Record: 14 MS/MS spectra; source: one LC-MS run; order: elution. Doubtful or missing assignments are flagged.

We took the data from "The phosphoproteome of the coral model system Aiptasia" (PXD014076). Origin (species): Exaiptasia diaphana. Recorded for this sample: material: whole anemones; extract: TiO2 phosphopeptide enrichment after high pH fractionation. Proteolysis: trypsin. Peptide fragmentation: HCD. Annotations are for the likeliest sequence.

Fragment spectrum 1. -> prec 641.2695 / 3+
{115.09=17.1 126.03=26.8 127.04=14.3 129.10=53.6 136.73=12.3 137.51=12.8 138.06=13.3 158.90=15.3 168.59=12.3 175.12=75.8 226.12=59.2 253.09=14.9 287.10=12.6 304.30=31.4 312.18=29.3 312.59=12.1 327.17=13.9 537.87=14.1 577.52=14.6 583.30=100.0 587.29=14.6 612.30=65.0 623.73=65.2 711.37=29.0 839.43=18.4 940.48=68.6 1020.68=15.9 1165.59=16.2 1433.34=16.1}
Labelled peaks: 175.12 y1, 226.12 int(PQ), 287.10 int(DNG), 312.18 y2, 327.17 int(TPQ), 583.30 y9²⁺, 612.30 y4, 711.37 y5, 839.43 y6, 940.48 y7, 1165.59 y9
Likeliest peptide: NS[+79.9663]SDNGTPQTQVYHHR selected as M+1
Estimated probability: 0.25
Other candidates: NS[+79.9663]SDN[+0.9840]GTPQTQVYHHR (confidence 0.20); NSS[+79.9663]DNGTPQTQVYHHR selected as M+1 (confidence 0.20); NSSDNGT[+79.9663]PQTQVYHHR selected as M+1 (confidence 0.15); none of these (confidence 0.20)

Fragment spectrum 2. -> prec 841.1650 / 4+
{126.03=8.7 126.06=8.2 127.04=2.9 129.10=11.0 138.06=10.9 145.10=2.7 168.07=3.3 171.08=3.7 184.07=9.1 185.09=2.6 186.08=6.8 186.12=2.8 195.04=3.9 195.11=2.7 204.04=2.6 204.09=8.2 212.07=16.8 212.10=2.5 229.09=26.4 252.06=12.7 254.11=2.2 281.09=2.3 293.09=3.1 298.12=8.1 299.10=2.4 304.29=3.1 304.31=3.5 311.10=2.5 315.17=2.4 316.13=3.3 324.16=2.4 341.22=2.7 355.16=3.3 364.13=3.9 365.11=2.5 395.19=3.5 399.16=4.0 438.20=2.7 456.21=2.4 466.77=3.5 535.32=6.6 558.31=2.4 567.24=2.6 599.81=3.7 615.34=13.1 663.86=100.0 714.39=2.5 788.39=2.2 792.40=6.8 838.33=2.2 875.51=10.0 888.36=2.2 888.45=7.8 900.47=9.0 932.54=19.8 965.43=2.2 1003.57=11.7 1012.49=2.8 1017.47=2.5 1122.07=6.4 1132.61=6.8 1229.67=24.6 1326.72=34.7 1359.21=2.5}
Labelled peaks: 129.10 y1-H2O, 185.09 int(PS), 186.12 int(GK), 195.11 int(PP), 212.07 b2-NH3, 229.09 b2, 298.12 b3-H2O, 299.10 b3-NH3, 315.17 int(EGK), 316.13 b3, 324.16 int(PPE), 341.22 y3, 355.16 int(PEAG), 395.19 int(PPEA), 399.16 b4-H2O, 466.77 y9²⁺, 535.32 y5, 615.34 y12²⁺, 663.86 y13²⁺, 714.39 y14²⁺, 875.51 y8, 900.47 y18²⁺, 932.54 y9, 1003.57 y10, 1122.07 y22²⁺, 1132.61 y11, 1229.67 y12, 1326.72 y13
Likeliest peptide: NNSTQTGSSQLEGKEPSSTTPPEAGPSRPPPPK selected as M+1
Estimated probability: 0.90
Residues the ladder does not order: T4-L11, E12-E15, P16-T19, P26-R28, P31-K33

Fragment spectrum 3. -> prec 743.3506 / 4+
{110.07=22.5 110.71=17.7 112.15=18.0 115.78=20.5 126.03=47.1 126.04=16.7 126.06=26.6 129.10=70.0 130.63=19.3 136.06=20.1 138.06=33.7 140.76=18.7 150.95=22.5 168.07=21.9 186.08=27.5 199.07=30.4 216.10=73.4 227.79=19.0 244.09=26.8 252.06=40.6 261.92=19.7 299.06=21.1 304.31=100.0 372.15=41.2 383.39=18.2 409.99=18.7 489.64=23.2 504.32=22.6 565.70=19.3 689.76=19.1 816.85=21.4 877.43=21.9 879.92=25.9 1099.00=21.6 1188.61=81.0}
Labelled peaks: 110.07 imm(H), 129.10 y1-H2O, 216.10 a2, 244.09 b2, 372.15 b3, 504.32 y4, 877.43 y7, 1188.61 y10
Likeliest peptide: NEQLNTGNNNLETSHDPTLEEDQKTK selected as M+1
Estimated probability: 0.55
Other candidates: none of these (confidence 0.45)

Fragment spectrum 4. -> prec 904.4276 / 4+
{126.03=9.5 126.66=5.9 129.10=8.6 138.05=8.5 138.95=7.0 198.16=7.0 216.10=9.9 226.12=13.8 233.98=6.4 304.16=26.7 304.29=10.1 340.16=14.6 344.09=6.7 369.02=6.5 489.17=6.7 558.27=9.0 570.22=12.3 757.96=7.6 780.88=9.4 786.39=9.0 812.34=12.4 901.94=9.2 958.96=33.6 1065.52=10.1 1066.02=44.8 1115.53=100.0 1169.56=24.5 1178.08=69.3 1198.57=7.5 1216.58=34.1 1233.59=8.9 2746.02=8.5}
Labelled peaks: 216.10 int(SQ), 226.12 int(QP), 304.16 y2, 340.16 y8³⁺, 558.27 y9²⁺, 570.22 b6-NH3, 780.88 y13²⁺, 812.34 b8-NH3, 901.94 y15²⁺, 958.96 y16²⁺, 1065.52 y18²⁺, 1066.02 y18²⁺ iso1, 1115.53 y9, 1169.56 y20-NH3²⁺, 1178.08 y20²⁺, 1198.57 y10-H2O, 1216.58 y10, 1233.59 y21-NH3²⁺
Likeliest peptide: ATGNNEIESSQQPQNVNIESEKTPEEQAKEER selected as M+1
Estimated probability: 0.70
Other candidates: ATGNN[+0.9840]EIESSQQPQNVNIESEKTPEEQAKEER (confidence 0.10); ATGN[+0.9840]NEIESSQQPQNVNIESEKTPEEQAKEER (confidence 0.05); none of these (confidence 0.15)

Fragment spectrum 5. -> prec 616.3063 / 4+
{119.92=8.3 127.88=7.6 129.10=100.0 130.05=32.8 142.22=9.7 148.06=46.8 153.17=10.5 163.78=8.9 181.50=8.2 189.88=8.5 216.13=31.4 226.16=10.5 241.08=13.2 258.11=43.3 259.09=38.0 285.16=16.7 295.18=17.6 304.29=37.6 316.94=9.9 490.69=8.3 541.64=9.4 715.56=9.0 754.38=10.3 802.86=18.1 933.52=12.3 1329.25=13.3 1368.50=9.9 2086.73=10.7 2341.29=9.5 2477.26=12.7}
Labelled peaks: 129.10 b2²⁺, 754.38 y6, 802.86 y13²⁺
Likeliest peptide: KKPLENFYKEDDAELLEAT[+79.9663]K selected as M+1
Estimated probability: 0.35
Other candidates: KKPLENFY[+79.9663]KEDDAELLEATK selected as M+1 (confidence 0.25); none of these (confidence 0.40)

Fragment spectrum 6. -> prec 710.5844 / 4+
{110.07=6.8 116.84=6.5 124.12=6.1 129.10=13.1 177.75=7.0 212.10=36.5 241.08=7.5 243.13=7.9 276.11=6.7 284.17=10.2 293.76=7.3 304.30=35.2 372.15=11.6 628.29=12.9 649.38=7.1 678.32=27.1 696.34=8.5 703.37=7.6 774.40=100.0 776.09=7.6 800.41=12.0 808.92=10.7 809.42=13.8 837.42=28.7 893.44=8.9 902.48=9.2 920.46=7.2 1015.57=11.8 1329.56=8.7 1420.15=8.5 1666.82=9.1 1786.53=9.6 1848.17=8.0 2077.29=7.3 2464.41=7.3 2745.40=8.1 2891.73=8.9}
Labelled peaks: 110.07 imm(H), 129.10 y1-H2O, 212.10 int(PN), 243.13 int(LE), 284.17 y2, 372.15 b4-H3PO4, 628.29 int(PGAQHH), 696.34 b7-H3PO4, 703.37 y12²⁺, 774.40 y7, 800.41 y14-NH3²⁺, 808.92 y14²⁺, 809.42 b8-H3PO4, 837.42 y15²⁺, 893.44 y16-NH3²⁺, 902.48 y8, 1015.57 y9
Likeliest peptide: S[+79.9663]SSQPNLLEEGPNDFQLKPGAQHHK selected as M+1
Estimated probability: 0.35
Other candidates: SS[+79.9663]SQPNLLEEGPNDFQLKPGAQHHK selected as M+1 (confidence 0.35); SSS[+79.9663]QPNLLEEGPNDFQLKPGAQHHK selected as M+1 (confidence 0.20)

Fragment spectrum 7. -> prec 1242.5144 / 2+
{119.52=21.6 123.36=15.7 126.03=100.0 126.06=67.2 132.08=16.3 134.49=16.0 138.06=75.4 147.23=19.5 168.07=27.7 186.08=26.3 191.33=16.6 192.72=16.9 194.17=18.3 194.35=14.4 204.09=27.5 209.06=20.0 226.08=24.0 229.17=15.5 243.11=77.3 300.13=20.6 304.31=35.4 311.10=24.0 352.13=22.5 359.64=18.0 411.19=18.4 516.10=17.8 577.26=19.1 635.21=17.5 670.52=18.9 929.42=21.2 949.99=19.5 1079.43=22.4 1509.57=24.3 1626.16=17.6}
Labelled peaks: 226.08 b2-NH3, 243.11 b2, 300.13 b3, 1079.43 y10, 1509.57 y14
Likeliest peptide: NQGSSWNSLDSLDSKNDNDSNDA selected as M+1
Estimated probability: 0.55
Other candidates: none of these (confidence 0.45)

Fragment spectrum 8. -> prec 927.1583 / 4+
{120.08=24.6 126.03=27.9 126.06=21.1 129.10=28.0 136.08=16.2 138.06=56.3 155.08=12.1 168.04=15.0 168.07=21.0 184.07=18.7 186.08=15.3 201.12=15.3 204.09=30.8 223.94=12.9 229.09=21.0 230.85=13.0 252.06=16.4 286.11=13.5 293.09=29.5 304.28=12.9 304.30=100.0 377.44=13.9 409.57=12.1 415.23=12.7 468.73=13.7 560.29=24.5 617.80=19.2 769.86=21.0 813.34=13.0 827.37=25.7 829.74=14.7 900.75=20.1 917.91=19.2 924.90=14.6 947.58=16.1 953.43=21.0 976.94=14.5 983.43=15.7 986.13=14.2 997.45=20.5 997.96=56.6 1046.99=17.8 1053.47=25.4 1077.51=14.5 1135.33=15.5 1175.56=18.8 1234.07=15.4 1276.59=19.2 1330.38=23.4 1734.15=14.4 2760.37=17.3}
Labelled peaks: 120.08 imm(F), 136.08 imm(Y), 229.09 b2, 286.11 b3, 560.29 y9²⁺, 617.80 y10²⁺, 997.45 y17²⁺, 997.96 y17²⁺ iso1, 1046.99 y18²⁺, 1175.56 y20²⁺, 1276.59 y22²⁺
Likeliest peptide: NNGFDANDSAFSDEKVNNLDTSDDNSYPRPVMR selected as M+1
Estimated probability: 0.60
Other candidates: NNGFDAN[+0.9840]DSAFSDEKVNNLDTSDDNSYPRPVMR (confidence 0.25)

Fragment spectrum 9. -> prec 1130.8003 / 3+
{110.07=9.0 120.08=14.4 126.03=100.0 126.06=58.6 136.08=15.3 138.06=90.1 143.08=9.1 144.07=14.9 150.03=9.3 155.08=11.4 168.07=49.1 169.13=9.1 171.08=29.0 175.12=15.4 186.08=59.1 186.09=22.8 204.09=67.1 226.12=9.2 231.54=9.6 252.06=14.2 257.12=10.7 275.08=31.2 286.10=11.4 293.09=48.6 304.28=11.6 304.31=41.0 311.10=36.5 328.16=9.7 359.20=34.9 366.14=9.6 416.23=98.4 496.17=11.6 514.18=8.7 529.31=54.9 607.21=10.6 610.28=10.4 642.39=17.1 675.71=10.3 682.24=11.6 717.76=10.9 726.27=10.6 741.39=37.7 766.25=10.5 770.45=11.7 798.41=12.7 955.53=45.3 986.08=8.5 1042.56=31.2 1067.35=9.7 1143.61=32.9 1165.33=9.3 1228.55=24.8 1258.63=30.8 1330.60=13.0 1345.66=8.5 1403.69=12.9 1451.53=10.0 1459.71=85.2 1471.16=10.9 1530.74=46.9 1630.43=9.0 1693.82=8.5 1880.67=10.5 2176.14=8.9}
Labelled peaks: 110.07 imm(H), 120.08 imm(F), 136.08 imm(Y), 175.12 y1, 186.09 int(AGG), 257.12 int(GQA), 359.20 y3, 416.23 y4, 529.31 y5, 607.21 b5-H2O, 642.39 y6, 675.71 b11²⁺, 726.27 b13-H3PO4²⁺, 766.25 b13-H2O²⁺, 770.45 y7, 955.53 y9, 1042.56 y10, 1067.35 b9-H3PO4, 1143.61 y11, 1165.33 b9, 1258.63 y12, 1345.66 y13, 1451.53 b13-H3PO4, 1459.71 y15, 1530.74 y16, 1693.82 y17
Likeliest peptide: EHENDS[+79.9663]DEEQGQAFYAGGSDTSGQQILGPSR selected as M+1
Estimated probability: 0.98
Residues the ladder does not order: E1-E9, Q10-G11, Q12-F14, G23-Q24, P29-S30

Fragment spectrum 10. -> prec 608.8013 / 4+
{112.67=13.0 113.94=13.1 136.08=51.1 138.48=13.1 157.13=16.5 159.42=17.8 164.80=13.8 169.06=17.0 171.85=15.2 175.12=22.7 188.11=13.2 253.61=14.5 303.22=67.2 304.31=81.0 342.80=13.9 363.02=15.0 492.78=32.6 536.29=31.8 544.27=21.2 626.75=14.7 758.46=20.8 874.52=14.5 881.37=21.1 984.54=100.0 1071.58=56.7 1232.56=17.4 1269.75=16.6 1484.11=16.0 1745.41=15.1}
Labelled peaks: 136.08 imm(Y), 175.12 y1, 303.22 y2, 492.78 y8²⁺, 536.29 y9²⁺, 544.27 b5-H3PO4, 758.46 y6, 881.37 b8-H2O, 984.54 y8, 1071.58 y9
Likeliest peptide: GRNS[+79.9663]FVGTAQYVSPELLNDKR selected as M+1
Estimated probability: 0.85
Other candidates: none of these (confidence 0.15)
Residues the ladder does not order: G1-V12, P14-E15, L16-D19

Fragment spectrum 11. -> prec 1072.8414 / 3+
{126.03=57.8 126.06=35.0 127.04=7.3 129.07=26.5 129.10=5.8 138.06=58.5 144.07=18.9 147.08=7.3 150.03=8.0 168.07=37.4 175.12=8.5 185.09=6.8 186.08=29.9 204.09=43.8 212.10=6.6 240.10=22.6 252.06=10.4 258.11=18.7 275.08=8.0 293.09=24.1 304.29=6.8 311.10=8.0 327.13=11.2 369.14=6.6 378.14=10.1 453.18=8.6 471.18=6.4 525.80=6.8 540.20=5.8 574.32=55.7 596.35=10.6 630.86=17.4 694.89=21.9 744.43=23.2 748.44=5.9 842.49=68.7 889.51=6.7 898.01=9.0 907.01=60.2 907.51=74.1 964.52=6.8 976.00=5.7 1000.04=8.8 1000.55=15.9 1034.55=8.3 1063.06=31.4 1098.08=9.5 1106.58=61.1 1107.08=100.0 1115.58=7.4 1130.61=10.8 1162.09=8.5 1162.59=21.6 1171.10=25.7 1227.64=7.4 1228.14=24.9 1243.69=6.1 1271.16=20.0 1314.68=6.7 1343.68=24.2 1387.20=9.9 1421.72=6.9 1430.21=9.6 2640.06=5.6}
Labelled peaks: 175.12 y1, 185.09 int(PS), 212.10 int(PN), 240.10 b2-H2O, 258.11 b2, 327.13 b3-H2O, 471.18 b5-H2O, 525.80 y10²⁺, 574.32 y11²⁺, 596.35 y6, 630.86 y12²⁺, 694.89 y13²⁺, 744.43 y14²⁺, 842.49 y16²⁺, 898.01 y17-H2O²⁺, 907.01 y17²⁺, 907.51 y17²⁺ iso1, 964.52 y18²⁺, 1000.04 y19²⁺, 1000.55 y19²⁺ iso1, 1034.55 y20-H3PO4²⁺, 1063.06 y21-H3PO4²⁺, 1106.58 y22-H3PO4²⁺, 1107.08 y22-H3PO4²⁺ iso1, 1130.61 y11-NH3, 1171.10 y23-H3PO4²⁺, 1227.64 y24-H3PO4²⁺, 1228.14 y24-H3PO4²⁺ iso1, 1243.69 y12-NH3, 1271.16 y25-H3PO4²⁺, 1314.68 y26-H3PO4²⁺, 1430.21 y29-H3PO4²⁺
Likeliest peptide: EQSSGSSLESGS[+79.9663]ADEPVVQLPSPNRPLPGGR selected as M+2
Estimated probability: 0.99
Residues the ladder does not order: E1-Q2, S3-S12, P16-V17, S22-R25, P26-G30

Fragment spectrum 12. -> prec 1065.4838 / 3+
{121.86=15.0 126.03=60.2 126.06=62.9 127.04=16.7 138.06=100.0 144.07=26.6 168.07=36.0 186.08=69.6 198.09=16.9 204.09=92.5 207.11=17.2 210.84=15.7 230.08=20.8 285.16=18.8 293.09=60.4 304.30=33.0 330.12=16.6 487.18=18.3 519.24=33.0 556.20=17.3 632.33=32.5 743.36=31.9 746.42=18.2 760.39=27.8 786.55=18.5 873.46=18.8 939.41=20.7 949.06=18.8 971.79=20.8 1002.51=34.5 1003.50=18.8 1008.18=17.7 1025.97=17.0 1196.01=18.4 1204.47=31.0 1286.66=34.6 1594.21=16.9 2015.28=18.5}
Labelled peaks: 230.08 b2, 285.16 int(NLG), 487.18 b4, 519.24 y4, 632.33 y5, 743.36 y6-NH3, 760.39 y6, 873.46 y7, 1002.51 y8, 1204.47 b10, 1286.66 y11
Likeliest peptide: DNEQMKDDLDNM[+15.9949]QSNLGNIEIQLDQEK selected as M+1
Estimated probability: 0.80
Other candidates: none of these (confidence 0.20)

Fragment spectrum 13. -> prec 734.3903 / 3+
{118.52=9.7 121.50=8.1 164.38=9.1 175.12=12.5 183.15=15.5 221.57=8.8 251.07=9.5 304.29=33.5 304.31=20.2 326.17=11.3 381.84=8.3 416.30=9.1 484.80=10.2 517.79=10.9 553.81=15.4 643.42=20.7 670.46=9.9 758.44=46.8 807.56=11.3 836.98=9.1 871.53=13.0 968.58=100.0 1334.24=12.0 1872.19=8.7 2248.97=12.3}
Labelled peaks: 175.12 y1, 326.17 int(PLD), 484.80 y8²⁺, 643.42 y5, 758.44 y6, 871.53 y7, 968.58 y8
Likeliest peptide: T[+79.9663]PERPKSWGLPLDLLIER selected as M+1
Estimated probability: 0.60
Other candidates: TPERPKS[+79.9663]WGLPLDLLIER selected as M+1 (confidence 0.30)

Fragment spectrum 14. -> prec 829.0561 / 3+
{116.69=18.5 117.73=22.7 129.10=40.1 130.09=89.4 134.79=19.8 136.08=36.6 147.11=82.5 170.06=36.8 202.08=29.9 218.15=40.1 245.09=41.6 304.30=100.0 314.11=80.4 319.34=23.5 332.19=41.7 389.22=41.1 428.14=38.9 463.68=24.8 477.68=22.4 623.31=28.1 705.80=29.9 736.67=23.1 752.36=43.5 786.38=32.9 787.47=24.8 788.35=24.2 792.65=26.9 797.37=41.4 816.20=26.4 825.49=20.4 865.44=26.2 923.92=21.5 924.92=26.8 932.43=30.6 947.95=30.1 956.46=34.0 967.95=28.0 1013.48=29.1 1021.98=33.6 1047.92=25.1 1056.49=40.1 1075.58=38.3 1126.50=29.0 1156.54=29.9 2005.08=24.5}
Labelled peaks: 129.10 y1-H2O, 130.09 y1-NH3, 136.08 imm(Y), 147.11 y1, 202.08 b3, 218.15 y2, 332.19 y3, 389.22 y4, 623.31 y6, 752.36 y7, 865.44 y8, 1075.58 y10
Likeliest peptide: SGGS[+79.9663]LEDQ[+0.9840]VIQTNPILEAYGNAK
Estimated probability: 0.45
Other candidates: SGGS[+79.9663]LEDQVIQ[+0.9840]TNPILEAYGNAK (confidence 0.20); SGGS[+79.9663]LEDQVIQTN[+0.9840]PILEAYGNAK (confidence 0.15); none of these (confidence 0.20)